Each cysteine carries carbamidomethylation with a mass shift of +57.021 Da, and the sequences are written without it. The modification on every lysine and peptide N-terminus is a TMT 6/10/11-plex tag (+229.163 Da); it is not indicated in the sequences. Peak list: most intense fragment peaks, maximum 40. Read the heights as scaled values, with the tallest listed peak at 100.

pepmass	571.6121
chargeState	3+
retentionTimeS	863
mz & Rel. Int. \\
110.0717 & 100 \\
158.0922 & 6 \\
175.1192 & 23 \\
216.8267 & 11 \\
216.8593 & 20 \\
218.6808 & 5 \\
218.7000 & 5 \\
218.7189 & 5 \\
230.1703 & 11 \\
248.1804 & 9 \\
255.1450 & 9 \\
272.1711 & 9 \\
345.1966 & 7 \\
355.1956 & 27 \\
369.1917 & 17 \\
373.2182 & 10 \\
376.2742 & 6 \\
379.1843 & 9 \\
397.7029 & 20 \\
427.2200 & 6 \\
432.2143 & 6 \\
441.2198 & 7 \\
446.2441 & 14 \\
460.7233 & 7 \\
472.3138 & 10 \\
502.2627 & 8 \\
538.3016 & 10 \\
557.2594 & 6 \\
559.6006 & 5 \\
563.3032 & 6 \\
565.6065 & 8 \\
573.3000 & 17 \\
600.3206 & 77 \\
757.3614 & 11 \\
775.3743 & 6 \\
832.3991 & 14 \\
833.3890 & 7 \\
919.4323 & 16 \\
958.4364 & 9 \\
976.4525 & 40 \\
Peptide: DTPGHGSGW(ox)AETPR
Est. probability: 0.90
Also possible: none close
Modified residues: oxidation on W9; Theoretical neutral mass: 1711.8117 Da; Intensity explained: 78%; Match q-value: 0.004; Precursor neutral mass: 1711.814 Da; Residues whose order the peaks leave open: P3-G4
Annotated peaks: 175.1192 is y1 | 272.1711 is y2 | 373.2182 is y3 | 502.2627 is y4 | 573.3000 is y5 | 775.3743 is y6 | 832.3991 is y7 | 919.4323 is y8 | 976.4525 is y9 | 557.2594 is y10^2+ | 345.1966 is b1 | 446.2441 is b2 | 600.3206 is b4 | 369.1917 is b5^2+ | 397.7029 is b6^2+ | 441.2198 is b7^2+ | 158.0922 is y1-NH3 | 255.1450 is y2-NH3 | 757.3614 is y6-H2O | 379.1843 is y6-H2O^2+ | 958.4364 is y9-H2O | 432.2143 is b7-H2O^2+ | 460.7233 is b8-H2O^2+ | 565.6065 is prec-H2O^3+ | 110.0717 is imm(H) | 230.1703 is cleaved tag

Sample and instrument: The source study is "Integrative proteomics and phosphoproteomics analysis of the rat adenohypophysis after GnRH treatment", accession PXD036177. This one is from Rattus norvegicus. Conditions of this sample: material: adenohypophysis; multiplexed conditions: negative control and GnRH (gonadorelin) treated. The protease used was trypsin. Acquisition details: instrument Q Exactive HF, fragmentation HCD.